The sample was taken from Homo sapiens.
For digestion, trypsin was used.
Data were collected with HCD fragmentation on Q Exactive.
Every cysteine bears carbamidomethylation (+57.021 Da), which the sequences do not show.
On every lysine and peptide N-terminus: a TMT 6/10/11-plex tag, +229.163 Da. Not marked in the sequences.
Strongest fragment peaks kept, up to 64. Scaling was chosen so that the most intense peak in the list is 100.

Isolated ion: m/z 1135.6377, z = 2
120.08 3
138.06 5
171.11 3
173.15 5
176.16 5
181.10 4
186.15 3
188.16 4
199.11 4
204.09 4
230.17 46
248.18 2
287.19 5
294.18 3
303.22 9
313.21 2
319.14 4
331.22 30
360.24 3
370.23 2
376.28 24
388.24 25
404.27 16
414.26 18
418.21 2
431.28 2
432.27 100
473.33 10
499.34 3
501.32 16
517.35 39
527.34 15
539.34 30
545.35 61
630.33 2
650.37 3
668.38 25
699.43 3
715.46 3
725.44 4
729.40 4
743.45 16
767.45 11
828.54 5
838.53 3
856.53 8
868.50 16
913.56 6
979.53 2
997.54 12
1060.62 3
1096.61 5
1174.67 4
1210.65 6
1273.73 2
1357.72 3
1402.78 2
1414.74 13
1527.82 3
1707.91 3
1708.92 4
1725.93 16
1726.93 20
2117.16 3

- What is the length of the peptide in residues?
  Residue count: 16.

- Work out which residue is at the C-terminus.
  K = lysine.

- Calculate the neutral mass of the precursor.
  2269.261 Da; that is (m/z − 1.00728) times 2.

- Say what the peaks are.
  432.27 b2 | 545.35 b3 | 230.17 intact tag | 517.35 a3 | 331.22 b1 | 539.34 y2 | 668.38 y3 | 376.28 y1 | 1726.93 y13 M+1 | 414.26 b2-H2O | 743.45 b5 | 1725.93 y13 | 404.27 a2 | 868.50 y5 | 527.34 b3-H2O | 1414.74 y10 | 997.54 y6 | 767.45 y4 | 303.22 a1 | 856.53 b6 | 1210.65 y8 | 913.56 b7 | 828.54 a6 | 1096.61 y7 | 319.14 internal GFN | 199.11 internal PT | 1174.67 b9 | 725.44 b5-H2O | 1708.92 y13-H2O M+1 | 181.10 internal PT-H2O | 650.37 y3-H2O | 1527.82 y11 | 838.53 b6-H2O | 120.08 F immonium | 1060.62 b8 | 715.46 a5 | 1707.91 y13-H2O | 1357.72 y9 | 171.11 internal IG | 630.33 internal PTIGFN | 979.53 y6-H2O | 1273.73 b10 | 1402.78 b11 | 418.21 internal GFNV

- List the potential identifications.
  TTIPTIGFNVETVEYK
Est. probability: 0.99
Lower-ranked matches: none

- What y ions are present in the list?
  y1, y2, y3, y4, y5, y6, y7, y8, y9, y10, y11 and y13.

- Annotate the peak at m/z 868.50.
  The peak at m/z 868.50 is assigned to y5, which represents the last 5 residues (TVEYK), charge 1+.

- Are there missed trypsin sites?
  No missed cleavages.